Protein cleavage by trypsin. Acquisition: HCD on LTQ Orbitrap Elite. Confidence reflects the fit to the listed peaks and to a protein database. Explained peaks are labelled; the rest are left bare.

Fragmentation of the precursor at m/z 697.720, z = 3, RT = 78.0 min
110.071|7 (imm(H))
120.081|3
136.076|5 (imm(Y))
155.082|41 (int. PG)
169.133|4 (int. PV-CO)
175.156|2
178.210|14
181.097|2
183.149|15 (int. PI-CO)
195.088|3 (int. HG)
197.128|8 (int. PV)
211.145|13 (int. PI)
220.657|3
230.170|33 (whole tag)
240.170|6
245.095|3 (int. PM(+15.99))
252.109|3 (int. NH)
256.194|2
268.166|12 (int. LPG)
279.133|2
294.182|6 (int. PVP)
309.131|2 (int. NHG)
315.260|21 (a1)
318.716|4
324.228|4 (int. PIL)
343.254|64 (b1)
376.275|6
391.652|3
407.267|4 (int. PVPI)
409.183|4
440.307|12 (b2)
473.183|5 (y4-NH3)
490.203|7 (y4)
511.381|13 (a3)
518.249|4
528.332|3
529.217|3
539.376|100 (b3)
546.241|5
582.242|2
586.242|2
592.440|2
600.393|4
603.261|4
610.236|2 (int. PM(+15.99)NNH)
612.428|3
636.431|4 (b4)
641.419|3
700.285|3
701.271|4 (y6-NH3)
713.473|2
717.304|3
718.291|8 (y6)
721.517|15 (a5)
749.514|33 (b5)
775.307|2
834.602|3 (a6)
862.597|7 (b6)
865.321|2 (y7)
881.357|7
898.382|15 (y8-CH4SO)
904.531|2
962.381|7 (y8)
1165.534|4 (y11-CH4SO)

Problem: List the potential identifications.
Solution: (+229.16)-IPVPILPGLPM(+15.99)NNHGNY
Certainty: highly likely
Other contenders: none

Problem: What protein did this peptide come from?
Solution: Electron transfer flavoprotein-ubiquinone oxidoreductase, mitochondrial (Etfdh, Q921G7), residues 155 to 171.